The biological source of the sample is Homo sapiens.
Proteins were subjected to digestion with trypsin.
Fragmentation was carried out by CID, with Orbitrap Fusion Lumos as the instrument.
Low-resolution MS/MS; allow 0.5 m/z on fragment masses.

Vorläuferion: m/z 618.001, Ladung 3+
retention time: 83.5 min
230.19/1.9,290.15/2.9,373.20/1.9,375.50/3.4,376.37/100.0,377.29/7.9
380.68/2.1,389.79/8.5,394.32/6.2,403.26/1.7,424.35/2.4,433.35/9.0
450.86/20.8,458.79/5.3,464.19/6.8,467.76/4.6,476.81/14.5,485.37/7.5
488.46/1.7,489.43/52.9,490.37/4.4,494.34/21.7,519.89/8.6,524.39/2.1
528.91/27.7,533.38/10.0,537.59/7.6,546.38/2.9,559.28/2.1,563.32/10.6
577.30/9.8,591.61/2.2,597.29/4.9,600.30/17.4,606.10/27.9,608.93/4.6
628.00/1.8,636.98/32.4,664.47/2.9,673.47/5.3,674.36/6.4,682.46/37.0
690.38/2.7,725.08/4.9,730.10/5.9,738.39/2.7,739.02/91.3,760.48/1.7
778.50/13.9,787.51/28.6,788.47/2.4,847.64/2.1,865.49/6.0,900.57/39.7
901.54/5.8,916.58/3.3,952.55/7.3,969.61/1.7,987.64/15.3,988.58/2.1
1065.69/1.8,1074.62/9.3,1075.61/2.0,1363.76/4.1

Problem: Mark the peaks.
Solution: 376.37 [y1], 489.43 [y2], 778.50 [y4], 389.79 [y4(2+)], 865.49 [y5], 433.35 [y5(2+)], 952.55 [y6], 476.81 [y6(2+)], 1065.69 [y7], 533.38 [y7(2+)], 559.28 [b3], 674.36 [b4], 787.51 [b5], 900.57 [b6], 450.86 [b6(2+)], 987.64 [b7], 494.34 [b7(2+)], 1074.62 [b8], 1363.76 [b10], 682.46 [b10(2+)], 739.02 [b11(2+)], 524.39 [y7-H2O(2+)], 485.37 [b7-H2O(2+)], 528.91 [b8-H2O(2+)], 608.93 [b9-H2O(2+)], 673.47 [b10-H2O(2+)], 730.10 [b11-H2O(2+)], 377.29 [y1+i], 490.37 [y2+i], 788.47 [b5+i], 901.54 [b6+i], 988.58 [b7+i], 1075.61 [b8+i]

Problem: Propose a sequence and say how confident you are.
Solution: (+229.16)-TNNDILSSC(+57.02)EIK(+229.16)
Estimated confidence: 99%

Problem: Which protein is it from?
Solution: Syntaxin-binding protein 4 (STXBP4, Q6ZWJ1), residues 157 to 168.

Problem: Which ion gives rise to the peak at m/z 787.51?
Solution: The ion b5 accounts for m/z 787.51: the first 5 residues (TNNDI), charge 1+.